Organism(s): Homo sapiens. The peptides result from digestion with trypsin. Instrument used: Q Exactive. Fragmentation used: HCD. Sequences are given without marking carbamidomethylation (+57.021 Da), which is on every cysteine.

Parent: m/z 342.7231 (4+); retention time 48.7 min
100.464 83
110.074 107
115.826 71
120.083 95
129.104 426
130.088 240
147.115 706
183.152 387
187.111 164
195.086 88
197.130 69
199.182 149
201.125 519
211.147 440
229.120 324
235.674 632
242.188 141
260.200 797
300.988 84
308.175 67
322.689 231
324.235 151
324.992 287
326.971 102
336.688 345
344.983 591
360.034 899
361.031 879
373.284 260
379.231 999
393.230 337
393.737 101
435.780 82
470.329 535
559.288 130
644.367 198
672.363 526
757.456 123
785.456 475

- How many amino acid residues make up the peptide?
  Peptide length = 13 residues.

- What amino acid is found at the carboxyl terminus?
  K = lysine.

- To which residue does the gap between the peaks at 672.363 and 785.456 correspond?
  The two peaks differ by 113.093; this matches leucine or isoleucine (L/I), residue mass 113.084.

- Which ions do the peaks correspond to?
  260.200: y2; 147.115: y1; 235.674: y4²⁺; 672.363: b7; 785.456: b8; 129.104: y1-H2O; 336.688: b7²⁺; 393.230: b8²⁺; 373.284: y3; 130.088: y1-NH3; 644.367: a7; 324.235: internal-LLP; 242.188: y2-H2O; 757.456: a8; 110.074: imm H; 308.175: b6²⁺

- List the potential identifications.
  IGIHHGGLLPILK - 99%

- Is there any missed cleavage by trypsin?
  No, none.

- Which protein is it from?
  Exosome RNA helicase MTR4 (MTREX, P42285), residues 452 to 464.

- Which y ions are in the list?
  y1, y2, y3 and y4.

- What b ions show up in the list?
  b6, b7 and b8.